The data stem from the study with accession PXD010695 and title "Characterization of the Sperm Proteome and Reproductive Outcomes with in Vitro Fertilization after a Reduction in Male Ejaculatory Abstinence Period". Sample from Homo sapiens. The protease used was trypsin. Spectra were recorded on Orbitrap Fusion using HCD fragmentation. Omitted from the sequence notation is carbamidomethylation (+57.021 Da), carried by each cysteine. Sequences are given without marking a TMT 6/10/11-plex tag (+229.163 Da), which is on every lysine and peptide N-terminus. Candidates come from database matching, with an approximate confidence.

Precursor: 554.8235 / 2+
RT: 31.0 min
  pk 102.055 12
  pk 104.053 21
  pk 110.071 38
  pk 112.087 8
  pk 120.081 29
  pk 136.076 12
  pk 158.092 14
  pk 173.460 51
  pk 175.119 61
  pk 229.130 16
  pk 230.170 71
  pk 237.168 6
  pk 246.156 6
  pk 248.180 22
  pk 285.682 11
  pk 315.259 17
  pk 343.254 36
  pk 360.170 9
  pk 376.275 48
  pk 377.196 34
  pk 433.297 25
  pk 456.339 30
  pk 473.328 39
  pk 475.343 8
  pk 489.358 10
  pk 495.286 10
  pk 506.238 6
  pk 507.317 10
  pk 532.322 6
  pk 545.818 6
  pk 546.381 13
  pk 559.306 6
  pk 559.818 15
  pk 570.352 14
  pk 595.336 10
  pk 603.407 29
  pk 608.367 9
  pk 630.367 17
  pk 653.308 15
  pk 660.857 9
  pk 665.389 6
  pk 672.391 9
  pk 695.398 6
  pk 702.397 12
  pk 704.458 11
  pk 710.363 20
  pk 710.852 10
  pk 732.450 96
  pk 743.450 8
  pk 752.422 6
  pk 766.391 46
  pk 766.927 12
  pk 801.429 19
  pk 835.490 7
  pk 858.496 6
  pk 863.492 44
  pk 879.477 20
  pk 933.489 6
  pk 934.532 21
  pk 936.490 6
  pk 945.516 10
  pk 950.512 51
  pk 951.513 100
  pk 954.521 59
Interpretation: LLFEMAR - 0.99
Chemical formula: C48[13C]4H86N11[15N]O12S
Explained intensity: 46%
Bond coverage: 6 of 6
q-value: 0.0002
Peak identities:
b4	732.450
intact tag	230.170
y1	175.119
y6	766.391
b5	863.492
b1	343.254
y3	377.196
b2	456.339
imm(F)	120.081
b3	603.407
imm(M)	104.053
b6	934.532
a1	315.259
y2-NH3	229.130
y5	653.308
y1-NH3	158.092
imm(E)	102.055
a4	704.458
y3-NH3	360.170
imm(R-NH3)	112.087
a5	835.490
y4	506.238
precursor-H2O++	545.818
y2	246.156